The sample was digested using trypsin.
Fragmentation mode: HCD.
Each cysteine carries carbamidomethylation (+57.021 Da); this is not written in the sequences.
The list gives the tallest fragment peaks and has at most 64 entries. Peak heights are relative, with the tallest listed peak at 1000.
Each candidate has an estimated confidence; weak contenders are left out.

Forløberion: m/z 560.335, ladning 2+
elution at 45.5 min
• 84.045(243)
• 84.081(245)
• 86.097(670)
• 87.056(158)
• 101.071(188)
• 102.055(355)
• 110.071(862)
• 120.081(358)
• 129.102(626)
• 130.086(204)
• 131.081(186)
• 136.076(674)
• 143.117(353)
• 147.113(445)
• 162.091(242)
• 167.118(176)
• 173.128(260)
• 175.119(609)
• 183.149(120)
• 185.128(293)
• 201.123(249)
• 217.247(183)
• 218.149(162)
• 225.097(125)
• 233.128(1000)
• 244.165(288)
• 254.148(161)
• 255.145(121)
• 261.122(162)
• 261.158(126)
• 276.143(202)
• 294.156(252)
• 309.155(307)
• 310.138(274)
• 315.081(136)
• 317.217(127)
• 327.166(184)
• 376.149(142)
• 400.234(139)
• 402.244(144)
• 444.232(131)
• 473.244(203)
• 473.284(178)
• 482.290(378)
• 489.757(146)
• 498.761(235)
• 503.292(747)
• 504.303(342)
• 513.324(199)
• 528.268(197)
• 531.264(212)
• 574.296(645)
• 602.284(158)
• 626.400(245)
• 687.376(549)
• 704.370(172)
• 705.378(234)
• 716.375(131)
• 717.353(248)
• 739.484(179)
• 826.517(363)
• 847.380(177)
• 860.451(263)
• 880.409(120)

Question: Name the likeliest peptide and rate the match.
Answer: GVHSLILGAPR (almost certain, 99%)

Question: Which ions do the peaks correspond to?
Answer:
immonium H: 110.071
immonium L/I: 86.097
a2: 129.102
y1: 175.119
y9^2+: 482.290
y8: 826.517
b3: 294.156
y6: 626.400
b3-H2O: 276.143
y5: 513.324
y7: 739.484
b10^2+: 473.284
y4: 400.234
y2-NH3: 255.145

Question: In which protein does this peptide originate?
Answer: Integrin alpha-D (Itgad, Q3V0T4), residues 424 to 434 (not unique: other genes encoding it, 1).

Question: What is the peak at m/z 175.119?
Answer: The identity of the m/z 175.119 peak is y1: the last residue (R), charge 1+.

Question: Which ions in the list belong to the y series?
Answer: y1, y4, y5, y6, y7, y8 and y9.